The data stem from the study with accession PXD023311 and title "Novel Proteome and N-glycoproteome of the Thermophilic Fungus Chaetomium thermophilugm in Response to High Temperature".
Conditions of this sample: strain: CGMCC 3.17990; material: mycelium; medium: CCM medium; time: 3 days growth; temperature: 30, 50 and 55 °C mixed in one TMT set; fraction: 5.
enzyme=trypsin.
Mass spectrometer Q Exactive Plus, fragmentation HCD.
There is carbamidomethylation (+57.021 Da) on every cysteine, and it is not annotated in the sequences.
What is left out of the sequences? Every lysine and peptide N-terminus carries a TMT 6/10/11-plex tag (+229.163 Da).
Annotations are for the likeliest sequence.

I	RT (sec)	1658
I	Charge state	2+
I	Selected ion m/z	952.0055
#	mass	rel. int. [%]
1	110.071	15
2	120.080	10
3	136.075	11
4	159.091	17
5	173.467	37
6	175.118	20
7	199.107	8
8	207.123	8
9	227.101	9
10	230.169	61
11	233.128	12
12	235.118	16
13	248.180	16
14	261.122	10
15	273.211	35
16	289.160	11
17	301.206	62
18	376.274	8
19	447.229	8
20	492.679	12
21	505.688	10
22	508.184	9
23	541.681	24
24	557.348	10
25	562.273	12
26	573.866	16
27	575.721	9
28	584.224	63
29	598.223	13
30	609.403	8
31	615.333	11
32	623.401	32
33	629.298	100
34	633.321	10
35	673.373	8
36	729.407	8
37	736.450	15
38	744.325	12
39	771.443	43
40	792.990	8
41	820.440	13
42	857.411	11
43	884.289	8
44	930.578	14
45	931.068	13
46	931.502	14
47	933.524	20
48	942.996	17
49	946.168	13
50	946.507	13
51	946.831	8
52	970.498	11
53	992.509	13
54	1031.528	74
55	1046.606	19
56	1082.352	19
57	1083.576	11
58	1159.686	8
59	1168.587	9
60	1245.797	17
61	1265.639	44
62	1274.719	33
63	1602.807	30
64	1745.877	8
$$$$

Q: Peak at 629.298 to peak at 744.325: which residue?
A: It works out to 115.027, which fits asparagine (N) with deamidation (residue mass 115.027).

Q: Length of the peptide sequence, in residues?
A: Peptide length = 16 residues.

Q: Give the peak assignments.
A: y1 +R (175.118); y2 +N (289.160); y6 (629.298); y7 +N(deam) (744.325); y8 +L (857.411); y9 +I (970.498); y10 +L (1083.576); y15 (1602.807); b1 +A (301.206); b5 (673.373); b6 +F (820.440); b7 +L (933.524); b8 +I (1046.606); b9 +L (1159.686); b10 +N(deam) (1274.719); a1 (273.211); precursor-H2O²⁺ (942.996); int PTSSFL (633.321); imm(F) (120.080); tag ion (230.169)

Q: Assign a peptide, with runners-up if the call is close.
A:
  APTSSFLILN(deam)GGPENR (confident, 99%)

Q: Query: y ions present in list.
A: y1, y2, y6, y7, y8, y9, y10 and y15.

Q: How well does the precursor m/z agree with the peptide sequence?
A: The expected m/z is 952.0098, making the error -4.5 ppm.

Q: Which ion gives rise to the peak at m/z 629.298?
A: m/z 629.298 corresponds to y6, i.e. the last 6 residues (GGPENR), charge 1+.

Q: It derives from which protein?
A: Cholesterol oxidase (CTHT_0027980, G0S7F7, Chaetomium thermophilum), residues 17 to 32.